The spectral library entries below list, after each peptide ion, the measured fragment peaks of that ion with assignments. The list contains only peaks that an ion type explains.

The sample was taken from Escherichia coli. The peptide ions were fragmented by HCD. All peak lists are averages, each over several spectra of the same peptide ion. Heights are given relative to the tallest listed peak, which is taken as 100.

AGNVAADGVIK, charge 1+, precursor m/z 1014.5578
(86.097,14%) <imm. L/I>
(87.056,7%) <imm. N>
(129.102,6%) <y1-H2O>
(147.113,17%) <y1>
(243.109,22%) <b3>
(260.197,24%) <y2>
(272.124,6%) <int. DGV>
(314.182,19%) <a4>
(342.177,23%) <b4>
(343.162,6%) <int. ADGV>
(385.219,8%) <a5>
(396.186,20%) <b5-NH3>
(413.214,23%) <b5>
(416.286,100%) <y4>
(467.222,8%) <b6-NH3>
(484.251,11%) <b6>
(531.313,45%) <y5>
(602.350,34%) <y6>
(639.273,14%) <b8-NH3>
(656.299,19%) <b8>
(673.387,23%) <y7>
(738.338,19%) <b9-NH3>
(755.366,24%) <b9>
Certainty: almost certain, 99%

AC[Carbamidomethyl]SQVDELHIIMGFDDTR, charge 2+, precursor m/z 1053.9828
(175.120,33%) <y1>
(216.098,15%) <int. SQ>
(232.075,23%) <b2>
(276.167,100%) <y2>
(343.162,11%) <int. QVD>
(391.194,18%) <y3>
(710.315,31%) <y6>
(841.354,39%) <y7>
(954.439,69%) <y8>
(1040.458,29%) <b9>
(1045.480,14%) <precursor-NH3^2+>
(1067.521,44%) <y9>
(1125.541,12%) <a10>
(1153.523,27%) <b10>
(1204.584,61%) <y10>
(1266.629,17%) <b11>
(1317.650,16%) <y11>
(1561.733,21%) <y13>
(1660.796,17%) <y14>
Certainty: almost certain, 99%

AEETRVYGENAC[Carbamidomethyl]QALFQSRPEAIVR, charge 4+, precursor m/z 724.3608
(201.087,33%) <b2>
(289.096,18%) <int. C[Carbamidomethyl]Q>
(458.308,18%) <y4>
(587.277,23%) <b5>
(601.836,63%) <y10^2+>
(610.779,21%) <b11^2+>
(658.375,76%) <y11^2+>
(684.401,22%) <y6>
(686.345,25%) <b6>
(693.895,100%) <y12^2+>
(749.413,34%) <y13-NH3^2+>
(757.925,94%) <y13^2+>
(837.939,80%) <y14^2+>
(849.407,38%) <b7>
(873.457,25%) <y15^2+>
(1035.472,41%) <b9>
(1220.550,33%) <b11>
Certainty: almost certain, 99%